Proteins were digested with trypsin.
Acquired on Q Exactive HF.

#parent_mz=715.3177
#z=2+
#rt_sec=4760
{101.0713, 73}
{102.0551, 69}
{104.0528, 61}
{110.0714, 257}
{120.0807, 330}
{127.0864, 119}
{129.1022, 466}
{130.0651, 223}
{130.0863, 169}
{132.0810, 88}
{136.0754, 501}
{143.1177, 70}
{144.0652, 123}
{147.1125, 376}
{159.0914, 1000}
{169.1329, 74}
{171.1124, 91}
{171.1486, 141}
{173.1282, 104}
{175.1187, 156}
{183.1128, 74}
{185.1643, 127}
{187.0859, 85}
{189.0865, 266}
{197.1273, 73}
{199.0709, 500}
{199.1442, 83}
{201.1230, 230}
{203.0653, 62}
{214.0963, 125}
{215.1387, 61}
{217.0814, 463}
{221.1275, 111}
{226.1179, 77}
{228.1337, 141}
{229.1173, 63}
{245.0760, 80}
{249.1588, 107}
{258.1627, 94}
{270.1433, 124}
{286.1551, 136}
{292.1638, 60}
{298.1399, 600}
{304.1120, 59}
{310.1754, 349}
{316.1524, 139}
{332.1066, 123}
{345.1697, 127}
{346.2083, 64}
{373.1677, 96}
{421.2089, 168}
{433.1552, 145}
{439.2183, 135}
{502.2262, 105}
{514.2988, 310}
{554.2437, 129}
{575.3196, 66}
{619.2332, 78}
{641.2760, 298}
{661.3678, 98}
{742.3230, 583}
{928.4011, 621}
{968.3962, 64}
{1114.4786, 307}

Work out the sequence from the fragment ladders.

The precursor appears at m/z 715.3177 with charge 2+; its neutral mass is 1428.621 Da.

Stepping through the y ions from the C-terminus, beginning from water plus a proton (19.018):
y1 147.1125: +128.0947 = K
y2 310.1754: +163.0629 = Y
y3 439.2183: +129.0429 = E
y4 554.2437: +115.0254 = D
y5 641.2760: +87.0323 = S
y6 742.3230: +101.0470 = T
y7 928.4011: +186.0781 = W
y8 1114.4786: +186.0775 = W
Interval from the last y ion to the full peptide (MH+): 315.15 = residues not identified by this step

b series from the N-terminal end, starting value H+ (1.007):
b2 217.0814: +216.0741 = a gap that may be D + T, or E + S (this step gives no order)
b3 316.1524: +99.0710 = V
b4 502.2262: +186.0738 = W

Partial sequence: <gap 216.0741>VWWTSDEYK.

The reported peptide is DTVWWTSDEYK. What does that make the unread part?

Gap 216.0741 -> DT (216.075)
Whole peptide: calculated 1428.620 Da, measured 1428.621.

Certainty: confident
Fragment matches:
ion	m/z
immonium W	159.0914
y7	928.4011
b3-H2O	298.1399
y6	742.3230
immonium Y	136.0754
b2-H2O	199.0709
y1-H2O	129.1022
b2	217.0814
y1	147.1125
y2	310.1754
y8	1114.4786
y5	641.2760
a2	189.0865
TV internal	201.1230
y1-NH3	130.0863
y3-H2O	421.2089
TSDE internal	433.1552
b3	316.1524
VW internal	286.1551
y3	439.2183
y4	554.2437
WW-CO internal	345.1697
SDE internal	332.1066
b4	502.2262
TV-CO internal	173.1282
WW internal	373.1677
DE internal	245.0760
TV-H2O internal	183.1128
immonium E	102.0551
SD internal	203.0653
y2-H2O	292.1638
TSD internal	304.1120